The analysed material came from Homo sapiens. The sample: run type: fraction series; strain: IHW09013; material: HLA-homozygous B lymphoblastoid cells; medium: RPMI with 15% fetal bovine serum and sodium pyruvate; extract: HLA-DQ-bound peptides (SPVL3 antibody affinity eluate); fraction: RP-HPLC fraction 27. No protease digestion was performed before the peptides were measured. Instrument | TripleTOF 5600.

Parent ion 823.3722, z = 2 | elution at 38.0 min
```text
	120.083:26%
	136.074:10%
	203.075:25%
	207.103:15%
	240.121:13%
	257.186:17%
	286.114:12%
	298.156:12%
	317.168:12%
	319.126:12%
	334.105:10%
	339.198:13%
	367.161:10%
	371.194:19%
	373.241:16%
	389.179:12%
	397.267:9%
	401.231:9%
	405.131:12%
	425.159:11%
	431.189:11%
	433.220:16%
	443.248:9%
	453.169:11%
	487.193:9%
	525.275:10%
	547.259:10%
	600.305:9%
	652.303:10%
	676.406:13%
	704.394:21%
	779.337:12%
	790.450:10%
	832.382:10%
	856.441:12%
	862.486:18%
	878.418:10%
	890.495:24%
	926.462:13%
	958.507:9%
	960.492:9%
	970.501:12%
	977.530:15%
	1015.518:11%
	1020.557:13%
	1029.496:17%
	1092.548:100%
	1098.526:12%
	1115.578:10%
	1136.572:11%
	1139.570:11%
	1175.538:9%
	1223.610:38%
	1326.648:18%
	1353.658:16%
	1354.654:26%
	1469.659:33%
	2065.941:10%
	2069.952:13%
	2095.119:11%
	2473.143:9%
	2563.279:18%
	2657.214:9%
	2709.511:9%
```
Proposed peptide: TLVRSFWSDMMDSA
Match confidence: high
Mods: none
Precursor error: +1.4 ppm
Intensity explained: 35%
Backbone bonds with an ion: 7 of 13
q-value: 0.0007
Protein: Transmembrane protein 59 (TMEM59, Q9BXS4)
Residues: 145-158
Residues whose order the peaks leave open: T1-F6, S13-A14
Peak assignments:
b6 704.394
b7 890.495
b8 977.530
b9 1092.548
b10 1223.610
b11 1354.654
b12 1469.659
y4-H2O 405.131
b8-NH3 960.492
a11 1326.648
SDM internal 334.105
immonium F 120.083